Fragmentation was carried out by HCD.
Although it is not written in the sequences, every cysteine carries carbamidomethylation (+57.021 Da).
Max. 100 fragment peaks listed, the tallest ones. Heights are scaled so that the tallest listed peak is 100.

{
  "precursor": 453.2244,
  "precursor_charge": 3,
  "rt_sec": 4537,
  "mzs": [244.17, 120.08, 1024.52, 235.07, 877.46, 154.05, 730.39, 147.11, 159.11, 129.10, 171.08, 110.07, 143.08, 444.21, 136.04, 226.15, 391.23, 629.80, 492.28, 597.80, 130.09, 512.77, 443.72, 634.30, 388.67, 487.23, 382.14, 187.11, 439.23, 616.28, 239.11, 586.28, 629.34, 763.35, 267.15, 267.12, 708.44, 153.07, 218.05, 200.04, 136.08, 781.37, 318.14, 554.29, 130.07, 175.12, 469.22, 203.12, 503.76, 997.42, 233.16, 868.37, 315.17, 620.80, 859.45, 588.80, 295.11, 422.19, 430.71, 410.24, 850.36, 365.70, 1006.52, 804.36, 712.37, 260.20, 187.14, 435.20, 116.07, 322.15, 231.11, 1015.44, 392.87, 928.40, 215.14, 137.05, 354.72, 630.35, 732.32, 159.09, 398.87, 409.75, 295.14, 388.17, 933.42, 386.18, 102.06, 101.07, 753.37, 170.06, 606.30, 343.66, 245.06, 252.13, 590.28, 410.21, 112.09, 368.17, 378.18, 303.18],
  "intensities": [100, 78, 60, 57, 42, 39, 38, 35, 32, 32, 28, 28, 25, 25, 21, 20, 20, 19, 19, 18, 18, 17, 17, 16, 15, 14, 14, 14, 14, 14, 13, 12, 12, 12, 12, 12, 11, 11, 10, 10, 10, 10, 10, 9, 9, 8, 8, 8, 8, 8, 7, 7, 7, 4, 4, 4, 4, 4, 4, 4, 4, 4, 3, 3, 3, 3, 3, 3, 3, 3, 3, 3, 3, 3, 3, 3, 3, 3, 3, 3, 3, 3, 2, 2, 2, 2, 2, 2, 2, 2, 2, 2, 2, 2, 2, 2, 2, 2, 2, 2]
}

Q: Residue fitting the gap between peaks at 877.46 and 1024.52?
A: The interval measures 147.06 and matches phenylalanine (F), residue mass 147.07.

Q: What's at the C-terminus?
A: Lysine, symbol K.

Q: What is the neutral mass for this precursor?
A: 1356.651 Da; that is (m/z − 1.00728) times 3.

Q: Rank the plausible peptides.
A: VSM(+15.99)FFTHTFPK - high

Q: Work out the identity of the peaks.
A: 147.11 is y1+, 244.17 is y2+, 391.23 is y3+, 492.28 is y4+, 629.34 is y5+, 315.17 is y5++, 730.39 is y6+, 365.70 is y6++, 877.46 is y7+, 439.23 is y7++, 1024.52 is y8+, 512.77 is y8++, 586.28 is y9++, 629.80 is y10++, 187.11 is b2+, 129.10 is y1-H2O+, 130.09 is y1-NH3+, 226.15 is y2-H2O+, 712.37 is y6-H2O+, 859.45 is y7-H2O+, 1006.52 is y8-H2O+, 503.76 is y8-H2O++, 554.29 is y9-CH4SO++, 597.80 is y10-CH4SO++, 620.80 is y10-H2O++, 159.11 is a2+, 235.07 is int. SM(+15.99), 239.11 is int. TH, 267.12 is int. M(+15.99)F-CO, 267.15 is int. FF-CO, 295.11 is int. M(+15.99)F, 295.14 is int. FF, 368.17 is int. FTH-H2O, 382.14 is int. SM(+15.99)F, 386.18 is int. FTH, 487.23 is int. FTHT, 110.07 is H immonium, 120.08 is F immonium

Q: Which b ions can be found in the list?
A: b2.

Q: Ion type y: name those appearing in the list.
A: y1, y2, y3, y4, y5, y6, y7, y8, y9 and y10.

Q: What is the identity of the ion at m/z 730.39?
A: m/z 730.39, ion y6+, the last 6 residues (THTFPK), charge 1+.

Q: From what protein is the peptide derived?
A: Histidine-rich glycoprotein (HRG, P04196), residues 515 to 525.